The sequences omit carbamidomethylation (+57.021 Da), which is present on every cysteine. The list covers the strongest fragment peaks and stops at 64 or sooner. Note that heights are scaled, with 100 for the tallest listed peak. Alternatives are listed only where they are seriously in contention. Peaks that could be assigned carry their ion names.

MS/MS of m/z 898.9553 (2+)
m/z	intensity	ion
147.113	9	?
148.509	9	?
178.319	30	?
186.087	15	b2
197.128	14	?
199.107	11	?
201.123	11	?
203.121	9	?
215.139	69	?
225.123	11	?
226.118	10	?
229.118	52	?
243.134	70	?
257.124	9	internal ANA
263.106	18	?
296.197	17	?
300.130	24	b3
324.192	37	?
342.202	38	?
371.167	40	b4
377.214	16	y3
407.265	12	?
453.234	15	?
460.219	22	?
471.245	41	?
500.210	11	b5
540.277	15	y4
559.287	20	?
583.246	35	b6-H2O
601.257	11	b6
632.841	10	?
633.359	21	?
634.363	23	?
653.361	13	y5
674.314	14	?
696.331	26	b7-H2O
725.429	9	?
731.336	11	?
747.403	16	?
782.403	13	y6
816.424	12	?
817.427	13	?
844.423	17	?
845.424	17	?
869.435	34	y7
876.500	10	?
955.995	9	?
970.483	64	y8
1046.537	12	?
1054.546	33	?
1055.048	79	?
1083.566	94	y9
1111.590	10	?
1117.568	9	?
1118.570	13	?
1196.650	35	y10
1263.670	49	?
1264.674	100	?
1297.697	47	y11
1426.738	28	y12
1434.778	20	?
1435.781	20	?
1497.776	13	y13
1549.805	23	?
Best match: [Carbamyl]-AANAETILTSELYTTR
Certainty: probable
Runners-up: none
Formula: C76H125N21O29; Calculated mass: 1795.8952 Da; Share of listed intensity explained: 34%; Bonds covered: 12 of 15; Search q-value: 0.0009; Stretches of unproven order: A1-A2, T14-R16

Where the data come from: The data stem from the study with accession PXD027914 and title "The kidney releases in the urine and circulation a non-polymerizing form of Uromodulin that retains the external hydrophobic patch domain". The protease used was trypsin. Method used for fragmentation: HCD.